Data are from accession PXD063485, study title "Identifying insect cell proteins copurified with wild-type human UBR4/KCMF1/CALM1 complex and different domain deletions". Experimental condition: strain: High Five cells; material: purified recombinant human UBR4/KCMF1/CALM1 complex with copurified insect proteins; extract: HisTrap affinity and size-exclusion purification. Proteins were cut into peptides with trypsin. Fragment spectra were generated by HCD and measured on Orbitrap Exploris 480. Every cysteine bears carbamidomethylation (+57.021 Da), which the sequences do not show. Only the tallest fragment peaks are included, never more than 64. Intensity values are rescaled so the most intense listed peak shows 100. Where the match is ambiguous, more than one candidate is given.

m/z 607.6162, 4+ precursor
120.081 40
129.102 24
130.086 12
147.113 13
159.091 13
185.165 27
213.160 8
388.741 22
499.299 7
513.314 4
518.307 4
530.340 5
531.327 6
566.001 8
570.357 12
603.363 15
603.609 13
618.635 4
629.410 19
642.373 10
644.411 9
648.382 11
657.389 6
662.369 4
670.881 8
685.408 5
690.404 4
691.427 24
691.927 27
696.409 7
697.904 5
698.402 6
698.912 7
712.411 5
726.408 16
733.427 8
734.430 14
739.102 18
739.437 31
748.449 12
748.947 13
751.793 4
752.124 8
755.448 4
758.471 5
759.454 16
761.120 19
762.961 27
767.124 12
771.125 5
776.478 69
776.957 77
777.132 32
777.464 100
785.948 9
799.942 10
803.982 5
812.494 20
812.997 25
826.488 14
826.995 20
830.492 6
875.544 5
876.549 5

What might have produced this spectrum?
VLQLFRLRQINNGVFVRLNK
Conf.: 0.99

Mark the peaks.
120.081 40 imm. F
129.102 24 y1-H2O
130.086 12 y1-NH3
147.113 13 y1
159.091 13 unassigned
185.165 27 a2
213.160 8 b2
388.741 22 y6++
499.299 7 b12+++
513.314 4 y4-NH3
518.307 4 b13+++
530.340 5 y4
531.327 6 unassigned
566.001 8 unassigned
570.357 12 unassigned
603.363 15 precursor-NH3++++
603.609 13 precursor-NH3++++ isotope
618.635 4 unassigned
629.410 19 y5
642.373 10 unassigned
644.411 9 unassigned
648.382 11 unassigned
657.389 6 unassigned
662.369 4 unassigned
670.881 8 unassigned
685.408 5 b17+++
690.404 4 unassigned
691.427 24 b11++
691.927 27 b11++ isotope
696.409 7 y17+++
697.904 5 unassigned
698.402 6 unassigned
698.912 7 unassigned
712.411 5 unassigned
726.408 16 unassigned
733.427 8 unassigned
734.430 14 unassigned
739.102 18 y18+++
739.437 31 b12-H2O++
748.449 12 b12++
748.947 13 b12++ isotope
751.793 4 unassigned
752.124 8 unassigned
755.448 4 unassigned
758.471 5 unassigned
759.454 16 y6-NH3
761.120 19 b19+++
762.961 27 unassigned
767.124 12 unassigned
771.125 5 unassigned
776.478 69 y6
776.957 77 b13++
777.132 32 unassigned
777.464 100 b13++ isotope
785.948 9 unassigned
799.942 10 unassigned
803.982 5 unassigned
812.494 20 unassigned
812.997 25 unassigned
826.488 14 b14++
826.995 20 b14++ isotope
830.492 6 unassigned
875.544 5 y7
876.549 5 y7 isotope

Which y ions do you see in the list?
y1, y4, y5, y6, y7, y17 and y18.

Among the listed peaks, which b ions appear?
b2, b11, b12, b13, b14, b17 and b19.

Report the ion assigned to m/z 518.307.
m/z 518.307 = b13+++; the first 13 residues (VLQLFRLRQINNG), charge 3+.